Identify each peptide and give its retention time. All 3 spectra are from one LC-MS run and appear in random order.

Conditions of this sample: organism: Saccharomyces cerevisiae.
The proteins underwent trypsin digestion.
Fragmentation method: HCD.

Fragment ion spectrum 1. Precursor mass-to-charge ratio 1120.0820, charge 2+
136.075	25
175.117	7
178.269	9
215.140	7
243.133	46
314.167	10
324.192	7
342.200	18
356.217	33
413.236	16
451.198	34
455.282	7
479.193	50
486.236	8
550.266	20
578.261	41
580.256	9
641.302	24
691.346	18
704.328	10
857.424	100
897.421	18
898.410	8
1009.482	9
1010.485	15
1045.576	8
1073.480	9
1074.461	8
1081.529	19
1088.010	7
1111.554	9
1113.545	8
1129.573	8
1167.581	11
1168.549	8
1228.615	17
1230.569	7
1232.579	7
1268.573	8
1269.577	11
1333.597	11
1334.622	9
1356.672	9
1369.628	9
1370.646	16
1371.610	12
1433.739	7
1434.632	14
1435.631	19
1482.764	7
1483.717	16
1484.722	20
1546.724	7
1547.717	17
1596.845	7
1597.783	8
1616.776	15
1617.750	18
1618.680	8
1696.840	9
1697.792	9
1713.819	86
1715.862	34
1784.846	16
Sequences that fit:
* IELVAPPYQFAIYNNFSPR 99%
Marked peaks: 175.12 [y1]; 897.42 [y7]; 1081.53 [y9]; 1228.62 [y10]; 1356.67 [y11]; 1616.78 [y13]; 1713.82 [y14]; 857.42 [y14^2+]; 1784.85 [y15]; 243.13 [b2]; 356.22 [b3]; 455.28 [b4]; 1696.84 [y14-17]; 1715.86 [b15-18]; 215.14 [a2]; 1111.55 [precursor-17^2+]; 324.19 [int(ELV-18)]; 342.20 [int(ELV)]; 413.24 [int(ELVA)]; 136.08 [imm(Y)]
Retention time: 106.5 min

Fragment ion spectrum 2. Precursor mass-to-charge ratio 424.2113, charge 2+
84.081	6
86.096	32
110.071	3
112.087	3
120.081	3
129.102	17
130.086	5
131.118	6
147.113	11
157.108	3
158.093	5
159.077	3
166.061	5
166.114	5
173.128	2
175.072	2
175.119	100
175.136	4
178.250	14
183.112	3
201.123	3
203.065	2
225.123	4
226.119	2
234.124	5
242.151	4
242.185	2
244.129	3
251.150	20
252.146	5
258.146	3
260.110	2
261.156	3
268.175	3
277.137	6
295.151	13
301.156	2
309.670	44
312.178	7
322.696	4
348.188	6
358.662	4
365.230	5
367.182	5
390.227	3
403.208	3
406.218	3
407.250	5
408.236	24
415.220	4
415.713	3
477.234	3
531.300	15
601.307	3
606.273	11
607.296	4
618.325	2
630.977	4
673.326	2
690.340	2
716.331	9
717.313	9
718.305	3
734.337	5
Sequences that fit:
* LQEESNK 98%
Marked peaks: 147.11 [y1]; 261.16 [y2]; 348.19 [y3]; 477.23 [y4]; 606.27 [y5]; 734.34 [y6]; 242.15 [b2]; 129.10 [y1-18]; 130.09 [y1-17]; 244.13 [y2-17]; 717.31 [y6-17]; 358.66 [y6-18^2+]; 225.12 [b2-17]; 84.08 [imm(K-17)]; 86.10 [imm(L/I)]
Retention time: 30.0 min

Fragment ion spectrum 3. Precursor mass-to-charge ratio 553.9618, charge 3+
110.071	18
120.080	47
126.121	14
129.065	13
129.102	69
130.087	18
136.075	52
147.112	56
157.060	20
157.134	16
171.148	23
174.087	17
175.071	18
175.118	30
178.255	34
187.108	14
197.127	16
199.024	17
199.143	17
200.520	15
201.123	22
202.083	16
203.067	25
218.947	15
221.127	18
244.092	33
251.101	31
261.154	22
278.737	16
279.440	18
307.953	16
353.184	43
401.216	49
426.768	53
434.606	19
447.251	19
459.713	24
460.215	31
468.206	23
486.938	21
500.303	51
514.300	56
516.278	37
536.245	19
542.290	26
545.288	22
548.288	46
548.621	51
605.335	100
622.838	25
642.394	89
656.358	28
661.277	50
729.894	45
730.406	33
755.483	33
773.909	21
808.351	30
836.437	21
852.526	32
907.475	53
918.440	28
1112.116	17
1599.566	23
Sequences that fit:
* NSSKEDFPIKLPER 99%
Marked peaks: 175.12 [y1]; 401.22 [y3]; 514.30 [y4]; 642.39 [y5]; 755.48 [y6]; 852.53 [y7]; 426.77 [y7^2+]; 500.30 [y8^2+]; 729.89 [y12^2+]; 486.94 [y12^3+]; 202.08 [b2]; 661.28 [b6]; 808.35 [b7]; 174.09 [a2]; 548.29 [precursor-17^3+]; 120.08 [imm(F)]; 548.62 [precursor-17^3+ 13C]
Retention time: 75.2 min